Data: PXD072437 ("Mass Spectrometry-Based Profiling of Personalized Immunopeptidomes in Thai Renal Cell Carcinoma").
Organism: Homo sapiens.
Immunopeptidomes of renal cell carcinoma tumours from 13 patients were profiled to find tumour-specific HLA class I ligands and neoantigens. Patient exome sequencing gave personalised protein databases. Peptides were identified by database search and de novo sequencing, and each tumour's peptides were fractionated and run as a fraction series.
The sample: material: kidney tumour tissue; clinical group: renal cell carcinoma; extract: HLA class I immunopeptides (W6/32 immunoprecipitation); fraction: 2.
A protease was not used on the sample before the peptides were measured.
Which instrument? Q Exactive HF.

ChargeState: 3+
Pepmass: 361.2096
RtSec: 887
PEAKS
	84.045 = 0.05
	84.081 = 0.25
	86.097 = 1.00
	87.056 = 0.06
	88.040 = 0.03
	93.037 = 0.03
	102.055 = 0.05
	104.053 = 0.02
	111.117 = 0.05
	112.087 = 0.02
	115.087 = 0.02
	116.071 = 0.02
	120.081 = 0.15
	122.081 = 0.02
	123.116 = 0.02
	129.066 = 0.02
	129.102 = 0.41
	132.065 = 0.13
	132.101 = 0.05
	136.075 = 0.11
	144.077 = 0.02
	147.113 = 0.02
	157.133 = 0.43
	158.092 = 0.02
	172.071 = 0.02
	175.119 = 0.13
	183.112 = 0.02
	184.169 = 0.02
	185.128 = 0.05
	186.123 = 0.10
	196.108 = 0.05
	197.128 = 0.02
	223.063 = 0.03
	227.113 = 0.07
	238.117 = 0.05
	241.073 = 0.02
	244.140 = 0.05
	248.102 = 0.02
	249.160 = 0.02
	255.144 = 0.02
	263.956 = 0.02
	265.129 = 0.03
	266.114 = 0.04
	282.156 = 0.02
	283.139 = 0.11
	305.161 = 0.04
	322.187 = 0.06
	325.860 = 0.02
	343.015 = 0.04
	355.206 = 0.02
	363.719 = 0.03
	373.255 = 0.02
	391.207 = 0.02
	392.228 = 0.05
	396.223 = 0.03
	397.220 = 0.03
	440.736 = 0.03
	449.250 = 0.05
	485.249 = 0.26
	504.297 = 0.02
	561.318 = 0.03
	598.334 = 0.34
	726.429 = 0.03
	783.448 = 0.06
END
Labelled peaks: [(175.119, "y1"), (322.187, "y2"), (485.249, "y3"), (598.334, "y4"), (726.429, "y5"), (363.719, "y5++"), (783.448, "y6"), (392.228, "y6++"), (449.250, "y7++"), (185.128, "b2"), (158.092, "y1-NH3"), (305.161, "y2-NH3"), (440.736, "y7-NH3++"), (157.133, "a2"), (355.206, "parent-H2O+++"), (144.077, "internal NG-CO"), (172.071, "internal NG"), (186.123, "internal GK"), (84.081, "K-NH3 immonium"), (86.097, "L/I immonium"), (87.056, "N immonium"), (112.087, "R-NH3 immonium"), (120.081, "F immonium"), (136.075, "Y immonium")]
Proposed sequence: ALNGKIYFR (confidence 0.99)
PTMs: none
Formula: C51H80N14O12
Theoretical neutral mass: 1080.6080 Da
Intensity explained: 66%
Bond coverage: 7 of 8
Species: Homo sapiens
Observed mass: 1080.607 Da
Order not fixed by the main ion series: A1-L2